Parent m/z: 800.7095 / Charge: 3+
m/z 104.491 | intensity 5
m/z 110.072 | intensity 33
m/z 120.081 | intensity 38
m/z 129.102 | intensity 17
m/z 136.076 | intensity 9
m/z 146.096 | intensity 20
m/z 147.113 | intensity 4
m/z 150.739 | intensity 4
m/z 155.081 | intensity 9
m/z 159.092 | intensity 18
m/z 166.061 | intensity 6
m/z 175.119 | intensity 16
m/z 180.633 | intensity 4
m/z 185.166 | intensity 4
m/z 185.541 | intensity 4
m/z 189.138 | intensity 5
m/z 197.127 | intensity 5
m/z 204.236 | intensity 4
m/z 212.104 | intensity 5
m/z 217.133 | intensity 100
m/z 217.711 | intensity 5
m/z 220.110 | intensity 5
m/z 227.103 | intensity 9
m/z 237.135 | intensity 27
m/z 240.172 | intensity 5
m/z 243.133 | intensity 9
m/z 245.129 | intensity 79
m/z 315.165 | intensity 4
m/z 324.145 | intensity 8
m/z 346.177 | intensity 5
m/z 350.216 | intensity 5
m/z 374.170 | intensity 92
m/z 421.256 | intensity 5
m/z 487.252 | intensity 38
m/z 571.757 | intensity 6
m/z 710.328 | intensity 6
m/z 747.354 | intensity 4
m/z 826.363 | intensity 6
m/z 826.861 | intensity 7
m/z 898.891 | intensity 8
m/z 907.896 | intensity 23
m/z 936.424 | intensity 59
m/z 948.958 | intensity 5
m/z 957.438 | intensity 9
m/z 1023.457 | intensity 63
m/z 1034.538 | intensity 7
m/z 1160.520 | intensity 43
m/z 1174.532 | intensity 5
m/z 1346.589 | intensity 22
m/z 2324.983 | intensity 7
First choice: (+26.02)-FAELVYTGFWHSPEC(+57.02)EFVR, 85%; other, 15%
Mods: an acetaldehyde adduct on the N-terminus and carbamidomethylation on C15; Precursor mass error: +0.9 ppm; Share of listed intensity explained: 82%; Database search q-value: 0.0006; Source protein: Argininosuccinate synthase (ASS1, P00966); Residues: 317-335; Species: Homo sapiens
Explained peaks: 110.07 (Imm-H) | 120.08 (Imm-F) | 136.08 (Imm-Y) | 146.10 (a1) | 159.09 (Imm-W) | 175.12 (y1) | 217.13 (a2) | 227.10 (internal PE) | 243.13 (internal EL) | 245.13 (b2) | 324.15 (internal WH) | 346.18 (a3) | 374.17 (b3) | 421.26 (y3) | 487.25 (b4) | 571.76 (y9-H2O++) | 710.33 (y5) | 826.36 (y13++) | 826.86 (y13++ 13C) | 898.89 (y14-H2O++) | 907.90 (y14++) | 936.42 (y7) | 957.44 (y15++) | 1023.46 (y8) | 1160.52 (y9) | 1346.59 (y10)

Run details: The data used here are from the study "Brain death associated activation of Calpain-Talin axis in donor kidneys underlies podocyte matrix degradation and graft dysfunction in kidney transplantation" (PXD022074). Sample from Homo sapiens. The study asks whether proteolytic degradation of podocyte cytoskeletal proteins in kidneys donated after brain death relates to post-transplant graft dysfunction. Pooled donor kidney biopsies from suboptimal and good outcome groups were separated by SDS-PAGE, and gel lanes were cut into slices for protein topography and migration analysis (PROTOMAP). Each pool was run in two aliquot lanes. Sample conditions: run type: fraction series; material: kidney cortex biopsy, pooled; fraction: gel slice 14. Digestion: trypsin. These spectra were measured on Q Exactive HF.